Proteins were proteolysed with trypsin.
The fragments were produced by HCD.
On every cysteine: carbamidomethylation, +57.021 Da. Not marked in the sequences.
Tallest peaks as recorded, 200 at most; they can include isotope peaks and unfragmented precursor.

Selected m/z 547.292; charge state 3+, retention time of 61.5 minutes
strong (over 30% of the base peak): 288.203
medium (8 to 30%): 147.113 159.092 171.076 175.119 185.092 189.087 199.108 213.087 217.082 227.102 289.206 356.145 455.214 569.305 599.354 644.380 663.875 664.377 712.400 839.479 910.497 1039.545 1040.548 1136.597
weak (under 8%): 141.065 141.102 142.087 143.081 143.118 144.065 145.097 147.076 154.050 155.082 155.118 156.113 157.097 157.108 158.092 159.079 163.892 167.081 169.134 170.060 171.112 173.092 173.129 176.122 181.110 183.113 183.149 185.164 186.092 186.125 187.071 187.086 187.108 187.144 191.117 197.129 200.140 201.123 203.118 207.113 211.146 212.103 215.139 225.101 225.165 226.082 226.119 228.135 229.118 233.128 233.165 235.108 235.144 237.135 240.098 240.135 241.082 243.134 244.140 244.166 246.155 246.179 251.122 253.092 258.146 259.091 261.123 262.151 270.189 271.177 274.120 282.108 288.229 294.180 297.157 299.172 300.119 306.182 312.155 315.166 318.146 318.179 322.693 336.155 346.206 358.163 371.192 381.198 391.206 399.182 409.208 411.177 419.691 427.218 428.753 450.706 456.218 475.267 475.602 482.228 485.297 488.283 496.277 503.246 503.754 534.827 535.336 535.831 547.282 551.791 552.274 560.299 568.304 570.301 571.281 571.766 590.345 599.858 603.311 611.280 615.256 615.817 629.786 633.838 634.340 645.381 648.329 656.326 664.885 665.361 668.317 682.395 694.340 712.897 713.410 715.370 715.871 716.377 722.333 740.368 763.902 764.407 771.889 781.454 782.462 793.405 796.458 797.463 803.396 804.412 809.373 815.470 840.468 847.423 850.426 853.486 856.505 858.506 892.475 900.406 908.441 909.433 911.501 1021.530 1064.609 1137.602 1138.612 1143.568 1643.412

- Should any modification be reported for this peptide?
  None.

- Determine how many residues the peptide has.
  14 amino acid residues.

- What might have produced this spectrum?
    SEPEEVIPSRLDIR (99%)

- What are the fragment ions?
  y2: 288.20
y1: 175.12
a2: 189.09
y10^2+: 599.35
int EPE: 356.15
y11^2+: 663.88
y11^2+ isotope: 664.38
y2 isotope: 289.21
y12^2+: 712.40
y7-NH3: 839.48
b2: 217.08
int PEEV: 455.21
int PSRLD: 569.31
y10^2+ isotope: 599.86
y12^2+ isotope: 712.90
y9^2+: 534.83
y12^3+: 475.27
y7^2+: 428.75
y2-NH3: 271.18
y1-NH3: 158.09
y7: 856.51
y11^2+ 2nd isotope: 664.89
int PEEV isotope: 456.22
y8^2+: 485.30
int EEV: 358.16
y10-H2O^2+: 590.35
b12-NH3^2+: 668.32
y12^3+ isotope: 475.60
y1 isotope: 176.12
y1-H2O: 157.11